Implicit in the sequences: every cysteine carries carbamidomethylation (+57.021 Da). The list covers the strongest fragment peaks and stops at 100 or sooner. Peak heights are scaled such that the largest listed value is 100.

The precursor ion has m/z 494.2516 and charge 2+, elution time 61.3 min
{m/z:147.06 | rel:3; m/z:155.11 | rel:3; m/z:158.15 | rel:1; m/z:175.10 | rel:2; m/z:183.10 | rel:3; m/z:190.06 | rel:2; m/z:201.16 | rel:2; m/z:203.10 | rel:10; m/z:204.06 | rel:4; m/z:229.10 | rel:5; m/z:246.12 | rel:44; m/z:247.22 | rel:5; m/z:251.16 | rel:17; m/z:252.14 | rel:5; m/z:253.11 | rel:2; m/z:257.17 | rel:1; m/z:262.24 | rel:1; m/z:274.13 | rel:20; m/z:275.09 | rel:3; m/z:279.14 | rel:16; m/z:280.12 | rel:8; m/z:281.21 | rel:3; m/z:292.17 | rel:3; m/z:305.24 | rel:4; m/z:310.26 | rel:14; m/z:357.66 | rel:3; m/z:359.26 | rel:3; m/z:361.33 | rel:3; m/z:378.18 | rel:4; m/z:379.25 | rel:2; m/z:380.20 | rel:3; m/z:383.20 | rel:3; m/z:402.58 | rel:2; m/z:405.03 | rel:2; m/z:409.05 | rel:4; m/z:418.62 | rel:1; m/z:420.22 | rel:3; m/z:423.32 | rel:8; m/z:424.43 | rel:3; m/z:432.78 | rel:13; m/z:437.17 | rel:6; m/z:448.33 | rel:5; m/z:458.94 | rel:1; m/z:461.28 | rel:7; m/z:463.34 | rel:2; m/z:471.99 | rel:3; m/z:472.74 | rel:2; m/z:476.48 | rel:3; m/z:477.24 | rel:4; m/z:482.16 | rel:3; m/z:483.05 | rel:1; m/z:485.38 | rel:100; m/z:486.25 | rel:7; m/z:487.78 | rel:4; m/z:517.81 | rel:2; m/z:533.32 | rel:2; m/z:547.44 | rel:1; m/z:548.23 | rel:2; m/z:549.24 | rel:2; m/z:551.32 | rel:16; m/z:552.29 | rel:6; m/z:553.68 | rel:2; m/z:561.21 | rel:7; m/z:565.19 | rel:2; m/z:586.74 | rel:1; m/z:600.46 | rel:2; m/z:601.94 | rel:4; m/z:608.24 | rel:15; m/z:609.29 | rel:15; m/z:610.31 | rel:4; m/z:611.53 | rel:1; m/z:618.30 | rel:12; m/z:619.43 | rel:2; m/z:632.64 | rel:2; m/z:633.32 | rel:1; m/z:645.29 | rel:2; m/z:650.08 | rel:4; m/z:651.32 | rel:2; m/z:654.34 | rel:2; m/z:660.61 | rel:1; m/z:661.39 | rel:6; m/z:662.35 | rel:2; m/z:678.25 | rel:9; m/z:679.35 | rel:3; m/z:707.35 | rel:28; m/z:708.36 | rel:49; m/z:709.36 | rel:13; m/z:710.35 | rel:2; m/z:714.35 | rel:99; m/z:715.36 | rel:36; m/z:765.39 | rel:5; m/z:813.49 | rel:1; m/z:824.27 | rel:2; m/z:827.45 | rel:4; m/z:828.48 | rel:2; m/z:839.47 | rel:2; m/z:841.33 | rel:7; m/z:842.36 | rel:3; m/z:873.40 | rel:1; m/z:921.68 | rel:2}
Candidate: CLYQIYK
Match confidence: firm, 99%
Formula: C46H70N10O12S
Calculated mass: 986.4895 Da
Explained intensity: 51%
Bond coverage: 6 of 6
Precursor neutral mass: 986.489 Da
Matched peaks:
- 485.38: p-H2O(2+)
- 714.35: y5
- 246.12: a2
- 715.36: y5 iso1
- 274.13: b2
- 551.32: y4
- 310.26: y2
- 678.25: b5
- 423.32: y3
- 841.33: b6
- 661.39: b5-NH3
- 552.29: y4 iso1
- 437.17: b3
- 827.45: y6
- 147.06: y1
- 292.17: y2-H2O
- 679.35: b5 iso1
- 424.43: y3 iso1
- 842.36: b6 iso1
- 828.48: y6 iso1
- 662.35: b5-NH3 iso1

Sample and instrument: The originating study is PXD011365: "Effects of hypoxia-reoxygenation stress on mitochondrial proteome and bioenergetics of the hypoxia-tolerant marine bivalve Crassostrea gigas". The sample analysed here came from Magallana gigas. The enzyme used for digestion was trypsin. For these spectra the fragmentation method was CID. Fragment m/z values are accurate only to about 0.5.